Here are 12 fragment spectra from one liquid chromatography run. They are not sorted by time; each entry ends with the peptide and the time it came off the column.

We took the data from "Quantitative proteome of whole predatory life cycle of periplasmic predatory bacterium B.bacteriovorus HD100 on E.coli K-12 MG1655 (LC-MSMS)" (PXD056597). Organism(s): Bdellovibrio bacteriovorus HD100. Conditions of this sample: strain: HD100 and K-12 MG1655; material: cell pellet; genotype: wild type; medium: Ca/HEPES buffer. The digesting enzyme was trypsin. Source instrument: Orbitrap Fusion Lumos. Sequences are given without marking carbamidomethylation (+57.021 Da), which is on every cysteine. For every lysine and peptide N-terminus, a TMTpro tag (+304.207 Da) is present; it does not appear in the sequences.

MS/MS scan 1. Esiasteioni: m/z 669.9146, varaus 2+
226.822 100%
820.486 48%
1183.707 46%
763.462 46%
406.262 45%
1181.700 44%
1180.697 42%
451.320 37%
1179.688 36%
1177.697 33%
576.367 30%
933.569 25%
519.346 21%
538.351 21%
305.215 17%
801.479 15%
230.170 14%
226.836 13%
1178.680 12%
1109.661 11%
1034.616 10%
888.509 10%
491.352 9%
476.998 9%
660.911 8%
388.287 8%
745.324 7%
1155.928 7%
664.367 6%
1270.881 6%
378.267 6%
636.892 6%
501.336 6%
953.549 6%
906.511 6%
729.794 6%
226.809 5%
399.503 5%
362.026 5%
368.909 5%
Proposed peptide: TLGPQSK - very high, 99%
Fragment assignments: y5 (820.486), y4 (763.462), b1 (406.262), y1 (451.320), b3 (576.367), y6 (933.569), b2 (519.346), y2 (538.351), whole tag (305.215), b5 (801.479), b6 (888.509), a2 (491.352), prec-H2O^2 (660.911), a1 (378.267), b2-H2O (501.336)
RT: 44.8 min

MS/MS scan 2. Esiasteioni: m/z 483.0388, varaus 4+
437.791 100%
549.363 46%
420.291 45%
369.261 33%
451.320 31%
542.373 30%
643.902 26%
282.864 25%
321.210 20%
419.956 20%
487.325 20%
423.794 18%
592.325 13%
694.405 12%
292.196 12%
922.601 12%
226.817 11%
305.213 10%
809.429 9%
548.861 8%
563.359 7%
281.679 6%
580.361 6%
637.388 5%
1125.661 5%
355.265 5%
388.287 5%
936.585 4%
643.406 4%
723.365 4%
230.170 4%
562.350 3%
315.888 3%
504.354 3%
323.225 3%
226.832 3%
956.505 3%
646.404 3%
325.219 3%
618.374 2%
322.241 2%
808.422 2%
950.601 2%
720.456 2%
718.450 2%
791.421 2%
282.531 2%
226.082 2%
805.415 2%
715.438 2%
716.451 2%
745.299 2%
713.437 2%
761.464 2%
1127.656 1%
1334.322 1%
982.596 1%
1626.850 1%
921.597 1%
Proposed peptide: KHVFDGGEK - very high, 99%
Fragment assignments: b2^2 (437.791), b1^2 (369.261), y1 (451.320), b3^2 (487.325), y4 (694.405), b2^3 (292.196), whole tag (305.213), y5 (809.429), y2-H2O^2 (281.679), y2 (580.361), y3 (637.388), y2-H2O (562.350), y6 (956.505), b3^3 (325.219), b5^2 (618.374), y5-H2O (791.421)
RT: 45.0 min

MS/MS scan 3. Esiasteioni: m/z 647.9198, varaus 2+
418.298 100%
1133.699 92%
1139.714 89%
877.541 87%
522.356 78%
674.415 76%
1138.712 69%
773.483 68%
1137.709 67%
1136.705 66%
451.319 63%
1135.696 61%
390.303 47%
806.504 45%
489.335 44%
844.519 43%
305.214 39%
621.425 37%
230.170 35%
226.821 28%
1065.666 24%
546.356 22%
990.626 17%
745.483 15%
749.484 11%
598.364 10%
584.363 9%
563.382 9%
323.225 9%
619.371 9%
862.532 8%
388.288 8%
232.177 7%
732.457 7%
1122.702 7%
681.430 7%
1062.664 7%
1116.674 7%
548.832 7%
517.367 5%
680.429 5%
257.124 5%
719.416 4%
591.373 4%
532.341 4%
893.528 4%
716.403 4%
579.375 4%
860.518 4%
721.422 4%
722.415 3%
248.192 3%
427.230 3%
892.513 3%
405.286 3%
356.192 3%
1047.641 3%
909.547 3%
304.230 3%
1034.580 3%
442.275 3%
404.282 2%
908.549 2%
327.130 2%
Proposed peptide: IAGQVAK - very high, 99%
Fragment assignments: b1 (418.298), y6 (877.541), y2 (522.356), b4 (674.415), b5 (773.483), y1 (451.319), a1 (390.303), y5 (806.504), b2 (489.335), b6 (844.519), whole tag (305.214), y3 (621.425), b3 (546.356), a5 (745.483), y4 (749.484), y4-NH3 (732.457), int. AGQ (257.124), y6-NH3 (860.518), int. AGQV (356.192)
RT: 49.8 min

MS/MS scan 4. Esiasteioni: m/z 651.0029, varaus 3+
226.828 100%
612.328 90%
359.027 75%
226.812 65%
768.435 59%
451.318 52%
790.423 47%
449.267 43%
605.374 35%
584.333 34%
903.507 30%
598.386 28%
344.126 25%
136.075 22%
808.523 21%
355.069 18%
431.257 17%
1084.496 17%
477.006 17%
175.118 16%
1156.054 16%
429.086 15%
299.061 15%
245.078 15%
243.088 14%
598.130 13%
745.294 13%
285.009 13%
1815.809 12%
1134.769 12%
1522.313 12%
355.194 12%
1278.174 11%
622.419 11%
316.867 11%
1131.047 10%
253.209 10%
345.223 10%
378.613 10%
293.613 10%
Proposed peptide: GSYPMDEVYFILGR - very high, 99%
Fragment assignments: b3 (612.328), y6 (768.435), b2 (449.267), y5 (605.374), a3 (584.333), int. PMD (344.126), Imm-Y (136.075), b2-H2O (431.257), b7 (1084.496), y1 (175.118), y3 (345.223)
RT: 89.8 min

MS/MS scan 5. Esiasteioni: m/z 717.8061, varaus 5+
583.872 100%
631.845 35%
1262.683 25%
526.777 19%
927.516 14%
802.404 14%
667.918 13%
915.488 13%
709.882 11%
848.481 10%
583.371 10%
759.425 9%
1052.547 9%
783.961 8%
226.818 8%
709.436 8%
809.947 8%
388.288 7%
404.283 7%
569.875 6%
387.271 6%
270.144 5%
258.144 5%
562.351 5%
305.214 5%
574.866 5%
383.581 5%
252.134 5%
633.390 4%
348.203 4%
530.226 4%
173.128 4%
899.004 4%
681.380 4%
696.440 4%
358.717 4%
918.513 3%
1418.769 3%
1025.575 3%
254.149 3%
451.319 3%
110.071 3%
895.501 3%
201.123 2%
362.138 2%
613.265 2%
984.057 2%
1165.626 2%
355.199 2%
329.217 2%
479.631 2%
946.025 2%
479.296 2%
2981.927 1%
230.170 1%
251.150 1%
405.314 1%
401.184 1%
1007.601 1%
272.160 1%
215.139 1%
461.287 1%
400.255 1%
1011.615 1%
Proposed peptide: VTGATKPATMETGLTVGVPLHINEGDVLR - very high, 99%
Fragment assignments: b6^2 (583.872), y11^2 (631.845), y11 (1262.683), y9^2 (526.777), b13^2 (927.516), y7 (802.404), b8^2 (667.918), y8 (915.488), b11^2 (848.481), y14^2 (759.425), y9 (1052.547), b10^2 (783.961), b9-H2O^2 (709.436), y15^2 (809.947), b1 (404.283), y3 (387.271), int. PAT (270.144), int. TVG (258.144), b3 (562.351), whole tag (305.214), b6-H2O^2 (574.866), int. PAT-H2O (252.134), b4 (633.390), int. PLH (348.203), int. PATME (530.226), int. TV-CO (173.128), b12^2 (899.004), y12^2 (681.380), b13-H2O^2 (918.513), y13 (1418.769), b15-H2O^2 (1025.575), int. GVP (254.149), Imm-H (110.071), int. TV (201.123), int. TME (362.138), b14^2 (984.057), y10 (1165.626), int. LH (251.150), int. PATM (401.184), int. TGL (272.160), int. LT (215.139), int. PLHI (461.287)
RT: 79.7 min

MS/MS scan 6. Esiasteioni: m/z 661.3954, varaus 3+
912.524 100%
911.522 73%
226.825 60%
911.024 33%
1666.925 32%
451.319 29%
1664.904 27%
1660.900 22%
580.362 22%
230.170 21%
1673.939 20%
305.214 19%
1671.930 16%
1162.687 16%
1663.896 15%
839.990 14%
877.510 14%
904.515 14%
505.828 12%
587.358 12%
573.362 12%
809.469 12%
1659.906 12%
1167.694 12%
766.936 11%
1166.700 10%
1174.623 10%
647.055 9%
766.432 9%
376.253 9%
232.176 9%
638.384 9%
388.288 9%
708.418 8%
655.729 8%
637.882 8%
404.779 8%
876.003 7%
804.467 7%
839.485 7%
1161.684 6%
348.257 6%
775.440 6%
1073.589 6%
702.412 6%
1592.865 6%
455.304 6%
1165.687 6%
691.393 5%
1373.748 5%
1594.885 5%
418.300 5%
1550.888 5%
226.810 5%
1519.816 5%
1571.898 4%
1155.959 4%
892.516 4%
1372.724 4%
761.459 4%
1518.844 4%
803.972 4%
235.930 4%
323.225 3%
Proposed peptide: AKTTYTQEK - very high, 99%
Fragment assignments: y1 (451.319), y2 (580.362), whole tag (305.214), b4^2 (505.828), b5^2 (587.358), y4 (809.469), b8^2 isotope (766.936), y7 (1174.623), b8^2 (766.432), b1 (376.253), b6^2 isotope (638.384), y3 (708.418), b6^2 (637.882), b2^2 (404.779), y8^2 isotope (804.467), a1 (348.257), y6 (1073.589), b3^2 (455.304), y3-NH3 (691.393), y8^2 (803.972)
RT: 41.6 min

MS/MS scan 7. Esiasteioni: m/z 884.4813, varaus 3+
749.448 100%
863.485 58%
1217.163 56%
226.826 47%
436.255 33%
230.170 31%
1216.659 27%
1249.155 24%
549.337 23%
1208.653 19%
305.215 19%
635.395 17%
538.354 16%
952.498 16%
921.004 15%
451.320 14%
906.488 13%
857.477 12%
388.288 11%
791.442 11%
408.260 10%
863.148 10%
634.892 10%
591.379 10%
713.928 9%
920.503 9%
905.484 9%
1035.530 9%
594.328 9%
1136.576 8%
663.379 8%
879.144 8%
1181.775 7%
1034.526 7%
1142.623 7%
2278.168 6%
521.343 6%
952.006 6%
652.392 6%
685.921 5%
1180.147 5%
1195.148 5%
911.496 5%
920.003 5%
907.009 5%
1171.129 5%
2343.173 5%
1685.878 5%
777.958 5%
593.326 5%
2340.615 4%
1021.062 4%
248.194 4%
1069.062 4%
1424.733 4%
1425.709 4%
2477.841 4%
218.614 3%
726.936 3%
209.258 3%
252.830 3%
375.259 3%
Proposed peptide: MINQNETM(ox)TSKPNSK - very high, 99%
Fragment assignments: y4 (749.448), b1 (436.255), b2 (549.337), whole tag (305.215), a3 (635.395), y2 (538.354), y1 (451.320), b4 (791.442), a1 (408.260), prec-CH4SO^3 (863.148), y6^2 (634.892), y5^2 (591.379), b5 (905.484), b6 isotope (1035.530), b3 (663.379), b6 (1034.526), a2 (521.343), b11^2 (952.006), y3 (652.392)
RT: 46.9 min

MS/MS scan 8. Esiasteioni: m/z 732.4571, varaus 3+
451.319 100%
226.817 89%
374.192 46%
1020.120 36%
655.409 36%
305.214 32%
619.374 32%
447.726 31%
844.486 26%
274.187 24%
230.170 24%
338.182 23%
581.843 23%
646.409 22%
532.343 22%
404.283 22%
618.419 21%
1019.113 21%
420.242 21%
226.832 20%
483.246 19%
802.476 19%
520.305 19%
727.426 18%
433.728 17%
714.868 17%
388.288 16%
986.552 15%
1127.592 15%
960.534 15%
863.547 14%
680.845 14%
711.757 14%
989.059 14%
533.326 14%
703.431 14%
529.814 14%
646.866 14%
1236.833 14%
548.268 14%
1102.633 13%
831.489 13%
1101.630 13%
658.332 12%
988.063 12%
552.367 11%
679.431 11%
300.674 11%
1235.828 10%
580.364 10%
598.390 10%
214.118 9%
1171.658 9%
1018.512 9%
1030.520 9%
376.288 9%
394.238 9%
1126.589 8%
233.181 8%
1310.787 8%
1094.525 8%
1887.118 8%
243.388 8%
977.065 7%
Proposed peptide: DLLGQEPLAAKK - very high, 99%
Fragment assignments: y1 (451.319), whole tag (305.214), b3 (646.409), y6^2 (618.419), b1 (420.242), b6 (960.534), b2 (533.326), b4 (703.431), y6 isotope (1236.833), b5 (831.489), y6 (1235.828)
RT: 68.0 min

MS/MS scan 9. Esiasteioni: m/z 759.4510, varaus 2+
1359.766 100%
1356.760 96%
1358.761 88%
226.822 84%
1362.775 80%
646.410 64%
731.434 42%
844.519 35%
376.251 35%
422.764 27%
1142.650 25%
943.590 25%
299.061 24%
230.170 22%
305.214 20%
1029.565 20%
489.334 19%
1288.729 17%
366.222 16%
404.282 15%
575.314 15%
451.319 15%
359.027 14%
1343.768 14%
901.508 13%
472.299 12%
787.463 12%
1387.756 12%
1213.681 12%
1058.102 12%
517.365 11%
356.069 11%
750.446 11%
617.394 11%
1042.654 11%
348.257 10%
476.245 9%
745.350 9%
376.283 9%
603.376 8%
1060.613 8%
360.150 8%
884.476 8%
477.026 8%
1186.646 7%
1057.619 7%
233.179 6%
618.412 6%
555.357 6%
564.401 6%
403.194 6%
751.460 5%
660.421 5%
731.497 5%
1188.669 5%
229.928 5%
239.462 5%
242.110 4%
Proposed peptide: ALQNLVVVSDR - very high, 99%
Fragment assignments: b4 (731.434), b5 (844.519), b1 (376.251), y10 (1142.650), b6 (943.590), whole tag (305.214), y9 (1029.565), b2 (489.334), y5 (575.314), y8 (901.508), y7 (787.463), prec-H2O^2 (750.446), b3 (617.394), b7 (1042.654), a1 (348.257), y4 (476.245), y3-NH3 (360.150), y8-NH3 (884.476)
RT: 70.5 min

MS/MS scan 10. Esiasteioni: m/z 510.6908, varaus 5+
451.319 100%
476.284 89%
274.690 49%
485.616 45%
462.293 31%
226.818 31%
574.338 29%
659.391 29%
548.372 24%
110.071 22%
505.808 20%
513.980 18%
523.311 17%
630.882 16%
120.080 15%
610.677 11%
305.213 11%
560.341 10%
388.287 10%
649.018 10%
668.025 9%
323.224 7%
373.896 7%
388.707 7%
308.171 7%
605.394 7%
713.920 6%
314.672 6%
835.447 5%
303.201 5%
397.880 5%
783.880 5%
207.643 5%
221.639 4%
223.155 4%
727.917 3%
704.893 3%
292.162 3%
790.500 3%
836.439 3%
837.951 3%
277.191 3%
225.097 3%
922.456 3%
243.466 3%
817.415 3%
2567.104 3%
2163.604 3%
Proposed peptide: KADSHLGHLFDDGPK - very high, 99%
Fragment assignments: y1 (451.319), y2^2 (274.690), b8^3 (485.616), b3^2 (462.293), b5^2 (574.338), b7^2 (659.391), y2 (548.372), Imm-H (110.071), b4^2 (505.808), b9^3 (523.311), b6^2 (630.882), Imm-F (120.080), b11^3 (610.677), whole tag (305.213), b12^3 (649.018), b13^3 (668.025), int. HLG (308.171), y3 (605.394), y5 (835.447), y3^2 (303.201), b8^2 (727.917), int. SH (225.097)
RT: 57.7 min

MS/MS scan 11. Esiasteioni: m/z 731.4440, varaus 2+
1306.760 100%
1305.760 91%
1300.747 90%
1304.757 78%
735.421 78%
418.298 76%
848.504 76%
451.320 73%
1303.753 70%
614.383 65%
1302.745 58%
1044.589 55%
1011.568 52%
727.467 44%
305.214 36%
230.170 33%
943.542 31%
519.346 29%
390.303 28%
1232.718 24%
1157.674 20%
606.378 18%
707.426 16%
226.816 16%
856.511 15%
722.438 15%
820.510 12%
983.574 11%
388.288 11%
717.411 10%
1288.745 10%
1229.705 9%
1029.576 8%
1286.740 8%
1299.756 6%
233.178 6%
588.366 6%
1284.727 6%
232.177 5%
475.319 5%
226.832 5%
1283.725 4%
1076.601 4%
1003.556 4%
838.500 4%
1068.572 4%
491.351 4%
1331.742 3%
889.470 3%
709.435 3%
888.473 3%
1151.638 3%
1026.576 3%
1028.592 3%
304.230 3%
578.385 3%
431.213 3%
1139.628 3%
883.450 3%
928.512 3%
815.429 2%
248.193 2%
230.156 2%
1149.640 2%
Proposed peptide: LTSELYK - very high, 99%
Fragment assignments: b4 (735.421), b1 (418.298), b5 (848.504), y1 (451.320), y2 (614.383), y6 (1044.589), b6 (1011.568), y3 (727.467), whole tag (305.214), y5 (943.542), b2 (519.346), a1 (390.303), b3 (606.378), a4 (707.426), y4 (856.511), prec-H2O^2 (722.438), a5 (820.510), a6 (983.574), b4-H2O (717.411), b3-H2O (588.366), y4-H2O (838.500), a2 (491.351), y6-H2O (1026.576), a3 (578.385), int. TSEL (431.213)
RT: 65.4 min

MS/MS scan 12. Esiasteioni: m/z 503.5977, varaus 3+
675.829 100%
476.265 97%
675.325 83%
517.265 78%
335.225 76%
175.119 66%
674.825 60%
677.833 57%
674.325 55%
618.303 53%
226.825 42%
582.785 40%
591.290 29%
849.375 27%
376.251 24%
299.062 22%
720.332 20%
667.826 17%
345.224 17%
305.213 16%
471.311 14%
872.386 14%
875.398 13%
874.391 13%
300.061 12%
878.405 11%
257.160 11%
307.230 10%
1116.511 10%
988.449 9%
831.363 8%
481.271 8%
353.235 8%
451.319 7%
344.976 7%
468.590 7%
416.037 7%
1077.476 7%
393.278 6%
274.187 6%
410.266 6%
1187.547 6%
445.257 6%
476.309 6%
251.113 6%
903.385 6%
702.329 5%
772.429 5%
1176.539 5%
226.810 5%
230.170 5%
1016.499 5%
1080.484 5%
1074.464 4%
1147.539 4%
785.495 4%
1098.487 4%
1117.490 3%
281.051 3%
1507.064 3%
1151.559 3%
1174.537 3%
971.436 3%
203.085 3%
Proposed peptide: AQREEDMAVR - very high, 99%
Fragment assignments: y4 (476.265), b6^2 (517.265), y1 (175.119), b8^2 (618.303), b7^2 (582.785), y5 (591.290), y7 (849.375), b1 (376.251), y6 (720.332), y3 (345.224), whole tag (305.213), y2-NH3 (257.160), y9-NH3 (1116.511), y8-NH3 (988.449), y7-H2O (831.363), y2 (274.187), y6-H2O (702.329), b4-NH3 (772.429), b6-NH3 (1016.499), b7-NH3 (1147.539), int. MA (203.085)
RT: 31.8 min